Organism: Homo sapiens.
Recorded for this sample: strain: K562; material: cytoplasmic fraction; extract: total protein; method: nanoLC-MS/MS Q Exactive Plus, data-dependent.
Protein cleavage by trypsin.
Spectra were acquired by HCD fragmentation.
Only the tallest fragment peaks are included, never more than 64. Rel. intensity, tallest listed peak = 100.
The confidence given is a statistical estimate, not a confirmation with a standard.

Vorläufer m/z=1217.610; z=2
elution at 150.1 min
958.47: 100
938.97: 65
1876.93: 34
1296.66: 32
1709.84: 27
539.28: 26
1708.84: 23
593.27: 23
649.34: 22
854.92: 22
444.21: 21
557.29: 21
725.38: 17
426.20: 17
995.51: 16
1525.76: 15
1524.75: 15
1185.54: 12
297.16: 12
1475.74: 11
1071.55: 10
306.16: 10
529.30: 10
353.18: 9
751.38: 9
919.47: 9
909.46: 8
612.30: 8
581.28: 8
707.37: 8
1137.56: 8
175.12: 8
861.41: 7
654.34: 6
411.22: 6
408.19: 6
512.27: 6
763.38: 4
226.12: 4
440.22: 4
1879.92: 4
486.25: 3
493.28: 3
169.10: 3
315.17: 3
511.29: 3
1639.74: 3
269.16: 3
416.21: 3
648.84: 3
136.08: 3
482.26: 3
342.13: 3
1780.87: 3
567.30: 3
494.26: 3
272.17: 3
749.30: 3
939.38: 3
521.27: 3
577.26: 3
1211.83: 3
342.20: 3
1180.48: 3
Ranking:
- AGSVELPAPSPMPQLPPDTLEMR isolated at M+1, very likely, 90%
Modified residues: none
Matched intensity: 82%
Cleavages seen: 13 of 22
Protein: Ribonuclease P protein subunit p25-like protein (RPP25L, Q8N5L8)
Organism: Homo sapiens
Precursor neutral mass: 2433.205 Da (M+1 peak)
Order not fixed by the main ion series: A1-V4, P9-S10, P11-M12, P13-Q14, P17-D18, T19-E21
Assigned peaks: 169.10 -> internal-PA; 175.12 -> y1; 226.12 -> internal-PQ; 297.16 -> b4-18; 306.16 -> y2; 315.17 -> b4; 342.20 -> internal-VEL; 353.18 -> internal-PAPS; 411.22 -> internal-ELPA; 416.21 -> a5; 426.20 -> b5-18; 444.21 -> b5; 529.30 -> a6; 539.28 -> b6-18; 557.29 -> b6; 567.30 -> internal-PMPQL; 581.28 -> internal-PAPSPM; 648.84 -> y11(2+); 649.34 -> y5; 654.34 -> b7; 707.37 -> b8-18; 725.38 -> b8; 854.92 -> y15(2+); 861.41 -> y7; 909.46 -> b10; 938.97 -> y17(2+); 958.47 -> y8; 995.51 -> y18(2+); 1071.55 -> y9; 1137.56 -> b12; 1296.66 -> y11; 1475.74 -> b15; 1524.75 -> y13; 1525.76 -> y13 13C; 1708.84 -> y15; 1709.84 -> y15 13C; 1876.93 -> y17